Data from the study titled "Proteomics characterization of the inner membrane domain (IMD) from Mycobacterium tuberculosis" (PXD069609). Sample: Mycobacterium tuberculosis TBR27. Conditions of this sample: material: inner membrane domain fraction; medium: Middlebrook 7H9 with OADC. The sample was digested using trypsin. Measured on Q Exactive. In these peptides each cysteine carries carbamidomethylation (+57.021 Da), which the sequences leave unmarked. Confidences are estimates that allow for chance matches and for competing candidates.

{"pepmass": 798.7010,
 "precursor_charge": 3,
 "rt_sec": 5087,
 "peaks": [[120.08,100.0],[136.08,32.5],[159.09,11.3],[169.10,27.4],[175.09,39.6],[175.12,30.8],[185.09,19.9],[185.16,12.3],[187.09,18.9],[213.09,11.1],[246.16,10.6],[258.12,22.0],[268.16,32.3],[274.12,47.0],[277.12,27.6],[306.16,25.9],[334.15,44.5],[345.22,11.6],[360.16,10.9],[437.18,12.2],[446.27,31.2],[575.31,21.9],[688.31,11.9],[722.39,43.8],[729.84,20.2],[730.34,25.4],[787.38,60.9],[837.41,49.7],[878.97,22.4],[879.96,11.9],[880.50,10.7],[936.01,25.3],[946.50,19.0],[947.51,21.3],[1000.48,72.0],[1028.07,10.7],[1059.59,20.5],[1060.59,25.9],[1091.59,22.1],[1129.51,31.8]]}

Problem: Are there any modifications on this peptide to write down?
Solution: No, there is none to report.

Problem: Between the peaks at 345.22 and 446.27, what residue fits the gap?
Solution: It works out to 101.05, which fits threonine (T) (residue mass 101.05).

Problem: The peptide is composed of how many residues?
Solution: The peptide has 20 residues.

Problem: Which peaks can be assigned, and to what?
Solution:
y1	175.12
y2	246.16
y3	345.22
y4	446.27
y5	575.31
y6	722.39
y7	837.41
y8	1000.48
y9	1129.51
b2	334.15
b6	688.31
b7	787.38
a2	306.16
internal PA	169.10
internal DP-CO	185.09
internal DP	213.09
internal WA	258.12
internal PAV	268.16
internal FE	277.12
immonium F	120.08
immonium Y	136.08
immonium W	159.09

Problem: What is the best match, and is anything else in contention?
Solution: FWADPAVFETTEYDFETVAR
Probability correct: 99%
Alternatives: none in contention

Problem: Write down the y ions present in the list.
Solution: y1, y2, y3, y4, y5, y6, y7, y8 and y9.